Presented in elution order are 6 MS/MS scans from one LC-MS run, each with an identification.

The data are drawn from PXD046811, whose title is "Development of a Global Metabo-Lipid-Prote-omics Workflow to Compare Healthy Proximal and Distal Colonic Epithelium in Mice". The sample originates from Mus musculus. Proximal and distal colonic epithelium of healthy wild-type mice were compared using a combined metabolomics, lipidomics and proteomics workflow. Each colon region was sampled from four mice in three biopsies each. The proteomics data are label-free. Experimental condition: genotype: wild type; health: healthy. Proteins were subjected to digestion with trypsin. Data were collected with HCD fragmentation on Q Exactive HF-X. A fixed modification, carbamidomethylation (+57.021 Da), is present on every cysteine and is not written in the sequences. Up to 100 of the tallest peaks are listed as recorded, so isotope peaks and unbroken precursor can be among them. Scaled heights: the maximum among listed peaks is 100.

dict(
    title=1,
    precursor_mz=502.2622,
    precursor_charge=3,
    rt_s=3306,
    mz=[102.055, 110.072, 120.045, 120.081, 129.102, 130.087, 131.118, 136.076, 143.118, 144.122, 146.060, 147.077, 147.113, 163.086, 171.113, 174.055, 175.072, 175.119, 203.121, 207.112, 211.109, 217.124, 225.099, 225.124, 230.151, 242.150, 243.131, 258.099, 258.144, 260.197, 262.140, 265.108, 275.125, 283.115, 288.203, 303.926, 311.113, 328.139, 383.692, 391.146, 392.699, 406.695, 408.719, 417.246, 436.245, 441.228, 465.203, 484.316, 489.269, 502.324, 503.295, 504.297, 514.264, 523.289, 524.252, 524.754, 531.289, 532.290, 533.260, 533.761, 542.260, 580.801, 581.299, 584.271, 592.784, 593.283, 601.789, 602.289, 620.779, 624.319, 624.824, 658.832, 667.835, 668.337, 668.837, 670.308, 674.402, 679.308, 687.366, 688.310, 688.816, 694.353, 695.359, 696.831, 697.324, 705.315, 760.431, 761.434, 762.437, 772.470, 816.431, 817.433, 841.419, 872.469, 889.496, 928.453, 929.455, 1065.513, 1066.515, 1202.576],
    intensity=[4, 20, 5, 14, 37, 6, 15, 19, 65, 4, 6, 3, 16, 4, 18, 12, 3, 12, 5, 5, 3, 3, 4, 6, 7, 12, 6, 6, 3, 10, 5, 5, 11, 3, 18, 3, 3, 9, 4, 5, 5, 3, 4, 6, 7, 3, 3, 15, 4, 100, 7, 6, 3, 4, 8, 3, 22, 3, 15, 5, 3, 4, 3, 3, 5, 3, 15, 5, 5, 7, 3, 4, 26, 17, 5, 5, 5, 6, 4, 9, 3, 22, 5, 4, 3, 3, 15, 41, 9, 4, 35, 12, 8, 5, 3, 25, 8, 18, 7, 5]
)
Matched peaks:
mz,ion
147.113,y1
262.140,y2
489.269,y4
816.431,y7
408.719,y7++
523.289,y9++
580.801,y10++
624.319,y11++
667.835,y12++
171.113,b2
258.144,b3
129.102,y1-H2O
130.087,y1-NH3
658.832,y12-H2O++
143.118,a2
230.151,a3
391.146,internal SSDT
144.122,a2 isotope
581.299,y10++ isotope
624.824,y11++ isotope
668.337,y12++ isotope
668.837,y12++ 2nd isotope
817.433,y7 isotope
Best candidate: GLSSDTKPMVNLDK (very high, 99%)
Chemical formula: C63H109N17O23S; Taxon: Mus musculus
Likely also present: IWHHSFYNELR (3+, m/z 501.25): y1 175.119, y2 288.203, y3 417.246, y4 531.289, y5 694.353, y6 841.419, y7 928.453, y8 1065.513, y9 1202.576

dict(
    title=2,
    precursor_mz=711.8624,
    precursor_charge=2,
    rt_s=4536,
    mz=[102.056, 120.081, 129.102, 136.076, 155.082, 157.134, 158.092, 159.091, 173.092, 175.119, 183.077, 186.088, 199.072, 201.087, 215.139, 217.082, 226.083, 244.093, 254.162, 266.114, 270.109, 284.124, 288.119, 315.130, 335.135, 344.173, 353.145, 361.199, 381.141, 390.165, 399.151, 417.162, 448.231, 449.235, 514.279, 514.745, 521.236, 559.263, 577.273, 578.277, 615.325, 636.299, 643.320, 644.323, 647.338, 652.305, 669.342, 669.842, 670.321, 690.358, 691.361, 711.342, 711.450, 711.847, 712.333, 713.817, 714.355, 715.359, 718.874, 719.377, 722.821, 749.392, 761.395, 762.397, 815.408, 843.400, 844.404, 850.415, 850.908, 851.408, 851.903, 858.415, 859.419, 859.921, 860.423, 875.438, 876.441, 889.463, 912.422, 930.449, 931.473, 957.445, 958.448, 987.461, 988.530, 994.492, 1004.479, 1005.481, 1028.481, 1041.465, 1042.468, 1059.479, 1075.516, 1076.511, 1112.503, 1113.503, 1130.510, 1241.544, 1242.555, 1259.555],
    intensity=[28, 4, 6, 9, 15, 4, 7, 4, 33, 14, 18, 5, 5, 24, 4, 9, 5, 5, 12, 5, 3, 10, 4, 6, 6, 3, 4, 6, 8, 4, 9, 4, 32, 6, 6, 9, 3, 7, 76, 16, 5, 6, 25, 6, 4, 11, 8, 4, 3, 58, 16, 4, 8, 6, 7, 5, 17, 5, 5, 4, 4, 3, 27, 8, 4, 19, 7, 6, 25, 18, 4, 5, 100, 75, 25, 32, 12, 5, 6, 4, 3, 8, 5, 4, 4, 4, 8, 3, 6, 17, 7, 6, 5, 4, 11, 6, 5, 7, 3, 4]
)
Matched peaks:
mz,ion
647.338,y6
889.463,y8
988.530,y9
173.092,b2
288.119,b3
129.102,y1-H2O
155.082,b2-H2O
270.109,b3-H2O
102.056,immonium E
120.081,immonium F
Best candidate: ATDFVEIGEQVSK (high, 90%)
Chemical formula: C62H99N15O23; Taxon: Mus musculus
Likely also present: EATDPRPYEAENAIESWR (3+, m/z 712.00): y1 175.119, b2 201.087, y2 361.199, b4 417.162, y3 448.231, y4 577.273, b6 670.321, y5 690.358, y6 761.395, y7 875.438, y8 1004.479, b9 1059.479, y9 1075.516, b10 1130.510, b11 1259.555

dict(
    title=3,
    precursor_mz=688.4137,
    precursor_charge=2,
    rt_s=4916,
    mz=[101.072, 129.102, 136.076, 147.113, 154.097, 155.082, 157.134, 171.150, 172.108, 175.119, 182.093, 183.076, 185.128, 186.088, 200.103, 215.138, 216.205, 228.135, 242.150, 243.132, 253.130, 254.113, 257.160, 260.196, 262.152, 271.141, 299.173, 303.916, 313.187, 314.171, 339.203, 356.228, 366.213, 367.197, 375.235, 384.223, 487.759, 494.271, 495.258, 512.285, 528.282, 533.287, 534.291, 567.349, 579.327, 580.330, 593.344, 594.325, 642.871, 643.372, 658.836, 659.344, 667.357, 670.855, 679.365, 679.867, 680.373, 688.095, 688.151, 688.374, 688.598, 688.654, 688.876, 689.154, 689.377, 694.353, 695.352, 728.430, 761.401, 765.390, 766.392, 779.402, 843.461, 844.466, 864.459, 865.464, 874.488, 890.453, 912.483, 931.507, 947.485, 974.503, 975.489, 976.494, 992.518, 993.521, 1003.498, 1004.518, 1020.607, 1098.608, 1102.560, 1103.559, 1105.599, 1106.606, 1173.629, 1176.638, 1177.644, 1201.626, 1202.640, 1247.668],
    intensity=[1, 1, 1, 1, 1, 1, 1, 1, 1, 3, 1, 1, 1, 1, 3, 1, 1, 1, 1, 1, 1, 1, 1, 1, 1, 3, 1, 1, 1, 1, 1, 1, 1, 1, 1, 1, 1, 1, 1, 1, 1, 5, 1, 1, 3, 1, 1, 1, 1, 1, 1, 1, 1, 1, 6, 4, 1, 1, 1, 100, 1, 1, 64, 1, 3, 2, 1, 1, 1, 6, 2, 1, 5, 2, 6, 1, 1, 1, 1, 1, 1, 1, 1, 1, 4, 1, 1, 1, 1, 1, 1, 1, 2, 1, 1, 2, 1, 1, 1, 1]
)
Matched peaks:
mz,ion
147.113,y1
260.196,y2
1020.607,y8
567.349,y9++
243.132,b2
890.453,b7
129.102,y1-H2O
1098.608,b9-H2O
215.138,a2
101.072,immonium Q
136.076,immonium Y
Best candidate: ELIDKYQLLIK (high, 90%)
Chemical formula: C65H110N14O18; Taxon: Mus musculus
Likely also present: QAALQVADGFISR (2+, m/z 688.37): y1 175.119, b2 200.103, y2 262.152, b3 271.141, y3 375.235, b4 384.223, b5 512.285, y5 579.327, y6 694.353, y7 765.390, y8 864.459, y9 992.518, y10 1105.599, y11 1176.638, b12 1201.626, y12 1247.668

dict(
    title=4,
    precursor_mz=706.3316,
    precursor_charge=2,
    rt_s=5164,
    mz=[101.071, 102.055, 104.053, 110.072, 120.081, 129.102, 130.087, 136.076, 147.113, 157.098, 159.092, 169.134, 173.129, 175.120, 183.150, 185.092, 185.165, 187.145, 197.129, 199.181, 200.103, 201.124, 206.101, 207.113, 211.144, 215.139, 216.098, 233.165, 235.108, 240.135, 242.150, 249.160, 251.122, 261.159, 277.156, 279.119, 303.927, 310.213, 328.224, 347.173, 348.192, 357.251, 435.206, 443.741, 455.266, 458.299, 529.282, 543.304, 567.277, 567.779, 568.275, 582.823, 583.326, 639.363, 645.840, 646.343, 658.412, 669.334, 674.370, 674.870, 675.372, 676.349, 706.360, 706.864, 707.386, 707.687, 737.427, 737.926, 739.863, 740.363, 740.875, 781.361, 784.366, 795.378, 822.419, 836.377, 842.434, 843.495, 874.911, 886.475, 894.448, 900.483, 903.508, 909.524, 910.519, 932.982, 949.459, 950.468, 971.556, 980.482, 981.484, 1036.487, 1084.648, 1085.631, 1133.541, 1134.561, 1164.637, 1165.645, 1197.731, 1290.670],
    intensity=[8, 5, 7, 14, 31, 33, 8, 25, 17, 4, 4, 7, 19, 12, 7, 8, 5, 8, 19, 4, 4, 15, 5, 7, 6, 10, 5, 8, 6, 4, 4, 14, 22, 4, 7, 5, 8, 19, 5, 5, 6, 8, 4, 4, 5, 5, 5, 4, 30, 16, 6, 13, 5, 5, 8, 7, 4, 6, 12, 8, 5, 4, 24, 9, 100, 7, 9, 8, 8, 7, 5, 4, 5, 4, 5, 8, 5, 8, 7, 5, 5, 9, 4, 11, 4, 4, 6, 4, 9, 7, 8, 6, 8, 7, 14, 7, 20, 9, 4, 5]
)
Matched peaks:
mz,ion
147.113,y1
435.206,y4
676.349,y6
836.377,y7
949.459,y8
1036.487,y9
1133.541,y10
567.277,y10++
279.119,b2
129.102,y1-H2O
130.087,y1-NH3
251.122,a2
101.071,immonium Q
104.053,immonium M
120.081,immonium F
567.779,y10++ isotope
568.275,y10++ 2nd isotope
950.468,y8 isotope
Best candidate: MFPSLCQLCAGK (very high, 99%)
Chemical formula: C60H98N16O17S3; Taxon: Mus musculus
Likely also present: ITILQNASITPIK (2+, m/z 706.43): b2 215.139, b3 328.224, y3 357.251, y4 458.299, y6 658.412, y8 843.495, y9 971.556

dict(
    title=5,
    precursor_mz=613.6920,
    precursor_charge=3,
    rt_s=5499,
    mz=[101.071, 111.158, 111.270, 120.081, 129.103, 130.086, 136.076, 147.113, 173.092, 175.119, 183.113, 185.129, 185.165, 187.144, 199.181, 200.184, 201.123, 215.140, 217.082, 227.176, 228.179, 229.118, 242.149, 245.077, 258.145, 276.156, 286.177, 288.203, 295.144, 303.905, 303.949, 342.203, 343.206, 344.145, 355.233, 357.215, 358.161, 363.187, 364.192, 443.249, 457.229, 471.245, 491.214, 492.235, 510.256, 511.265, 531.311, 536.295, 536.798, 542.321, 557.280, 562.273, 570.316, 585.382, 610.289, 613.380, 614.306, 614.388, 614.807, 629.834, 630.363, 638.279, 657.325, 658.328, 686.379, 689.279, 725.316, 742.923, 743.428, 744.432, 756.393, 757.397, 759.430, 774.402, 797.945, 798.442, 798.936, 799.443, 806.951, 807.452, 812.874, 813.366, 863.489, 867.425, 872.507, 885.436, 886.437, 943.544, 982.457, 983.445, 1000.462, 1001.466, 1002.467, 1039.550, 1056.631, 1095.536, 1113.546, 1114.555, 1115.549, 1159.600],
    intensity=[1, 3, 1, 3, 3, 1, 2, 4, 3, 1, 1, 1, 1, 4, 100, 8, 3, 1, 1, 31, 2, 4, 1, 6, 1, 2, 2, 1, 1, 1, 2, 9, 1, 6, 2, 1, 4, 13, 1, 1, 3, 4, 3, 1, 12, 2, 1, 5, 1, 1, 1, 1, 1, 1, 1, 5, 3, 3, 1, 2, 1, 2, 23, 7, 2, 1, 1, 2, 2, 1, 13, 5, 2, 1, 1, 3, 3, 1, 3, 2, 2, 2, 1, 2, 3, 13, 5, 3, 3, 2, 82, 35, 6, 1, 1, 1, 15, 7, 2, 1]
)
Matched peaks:
mz,ion
175.119,y1
288.203,y2
774.402,y6
1159.600,y9
629.834,y10++
686.379,y11++
742.923,y12++
806.951,y13++
863.489,y14++
227.176,b2
355.233,b3
756.393,y6-H2O
797.945,y13-H2O++
798.442,y13-NH3++
199.181,a2
357.215,internal KDL
358.161,internal DLE
101.071,immonium Q
200.184,a2 isotope
228.179,b2 isotope
743.428,y12++ isotope
757.397,y6-H2O isotope
807.452,y13++ isotope
Best candidate: IIQLLVQEKDLEEIR (very high, 99%)
Chemical formula: C82H143N21O26; Taxon: Mus musculus
Likely also present: LLDEVFFSEK (2+, m/z 613.82): y1 147.113, y2 276.156, b3 342.203, y3 363.187, b4 471.245, y4 510.256, b5 570.316, y5 657.325, y7 885.436, y8 1000.462, y9 1113.546

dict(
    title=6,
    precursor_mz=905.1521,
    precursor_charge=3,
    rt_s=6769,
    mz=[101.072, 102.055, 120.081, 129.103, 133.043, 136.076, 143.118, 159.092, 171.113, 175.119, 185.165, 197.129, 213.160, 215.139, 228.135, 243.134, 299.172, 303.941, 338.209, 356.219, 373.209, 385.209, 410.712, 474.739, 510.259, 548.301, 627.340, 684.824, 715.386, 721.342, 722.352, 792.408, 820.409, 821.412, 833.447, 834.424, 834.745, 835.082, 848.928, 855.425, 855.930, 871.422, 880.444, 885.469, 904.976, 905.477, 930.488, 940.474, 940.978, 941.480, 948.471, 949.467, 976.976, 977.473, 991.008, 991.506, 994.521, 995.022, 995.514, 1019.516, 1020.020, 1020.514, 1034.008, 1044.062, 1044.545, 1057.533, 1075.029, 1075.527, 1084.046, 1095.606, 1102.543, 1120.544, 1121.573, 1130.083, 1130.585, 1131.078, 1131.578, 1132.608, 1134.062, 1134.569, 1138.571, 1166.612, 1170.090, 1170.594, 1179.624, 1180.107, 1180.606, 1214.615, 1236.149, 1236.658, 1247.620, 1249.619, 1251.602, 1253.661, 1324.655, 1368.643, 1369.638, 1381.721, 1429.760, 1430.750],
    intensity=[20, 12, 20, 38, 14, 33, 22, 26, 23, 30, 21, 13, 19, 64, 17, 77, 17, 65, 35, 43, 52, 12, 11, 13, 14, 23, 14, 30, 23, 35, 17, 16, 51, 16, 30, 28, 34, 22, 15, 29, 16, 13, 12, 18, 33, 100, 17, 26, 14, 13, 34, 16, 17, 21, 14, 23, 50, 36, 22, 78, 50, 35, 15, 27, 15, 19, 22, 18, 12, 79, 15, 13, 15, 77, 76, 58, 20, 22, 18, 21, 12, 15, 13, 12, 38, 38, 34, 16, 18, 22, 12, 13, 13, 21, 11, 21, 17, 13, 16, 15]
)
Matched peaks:
mz,ion
373.209,y3
1057.533,y9
1429.760,y12
715.386,y12++
930.488,y16++
994.521,y18++
1044.062,y19++
1130.083,y21++
1179.624,y22++
1236.149,y23++
243.134,b2
356.219,b3
627.340,b6
1381.721,b14
129.103,y1-H2O
1121.573,y21-NH3++
338.209,b3-H2O
102.055,a1
215.139,a2
228.135,internal VGA
385.209,internal LVGD
120.081,immonium F
995.022,y18++ isotope
1130.585,y21++ isotope
1131.078,y21++ 2nd isotope
1131.578,y21++ 3rd isotope
1236.658,y23++ isotope
Best candidate: EILVGDVGATITDPFKHFVGMLPEK (high, 90%)
Chemical formula: C125H197N29O36S; Taxon: Mus musculus